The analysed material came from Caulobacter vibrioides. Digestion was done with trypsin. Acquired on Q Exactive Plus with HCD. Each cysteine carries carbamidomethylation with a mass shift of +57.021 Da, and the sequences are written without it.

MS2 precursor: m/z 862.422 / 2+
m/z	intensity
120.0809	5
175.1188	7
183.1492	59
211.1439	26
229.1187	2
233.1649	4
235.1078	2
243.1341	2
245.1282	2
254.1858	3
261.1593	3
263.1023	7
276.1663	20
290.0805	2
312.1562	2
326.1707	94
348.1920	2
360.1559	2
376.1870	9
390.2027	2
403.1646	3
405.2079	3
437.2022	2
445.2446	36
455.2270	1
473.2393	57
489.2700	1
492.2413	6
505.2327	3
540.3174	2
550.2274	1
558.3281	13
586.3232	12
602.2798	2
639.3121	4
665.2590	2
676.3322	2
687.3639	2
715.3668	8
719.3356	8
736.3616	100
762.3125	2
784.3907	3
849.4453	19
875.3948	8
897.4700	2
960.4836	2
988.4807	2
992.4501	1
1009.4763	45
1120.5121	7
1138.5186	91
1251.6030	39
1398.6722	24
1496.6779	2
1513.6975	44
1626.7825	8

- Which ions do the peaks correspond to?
  175.12 y1 +R
276.17 y2 +T
405.21 y3 +E
492.24 y4 +S
639.31 y5 +F
736.36 y6 +P
849.45 y7 +I
1009.48 y8 +C
1138.52 y9 +E
1251.60 y10 +I
1398.67 y11 +F
1513.70 y12 +D
1626.78 y13 +L
211.14 b2 +PL
326.17 b3 +D
473.24 b4 +F
586.32 b5 +I
715.37 b6 +E
875.39 b7 +C
988.48 b8 +I
719.34 y6-NH3
992.45 y8-NH3
1120.51 y9-H2O
1496.68 y12-NH3
455.23 b4-H2O
183.15 a2
445.24 a4
558.33 a5
960.48 a8
229.12 LD internal
233.16 FI-CO internal
235.11 FS internal
243.13 IE internal
245.13 PF internal
261.16 FI internal
263.10 DF internal
290.08 EC internal
376.19 LDF internal
390.20 FIE internal
403.16 IEC internal
489.27 LDFI internal
505.23 DFIE internal
120.08 immonium F

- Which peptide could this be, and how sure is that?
  PLDFIECIPFSETR
How sure: almost certain

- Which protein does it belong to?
  Soluble lytic murein transglycosylase SdpA (sdpA, A0A0H3C7P1), residues 635 to 648.

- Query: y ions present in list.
  y1, y2, y3, y4, y5, y6, y7, y8, y9, y10, y11, y12 and y13.

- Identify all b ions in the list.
  b2, b3, b4, b5, b6, b7 and b8.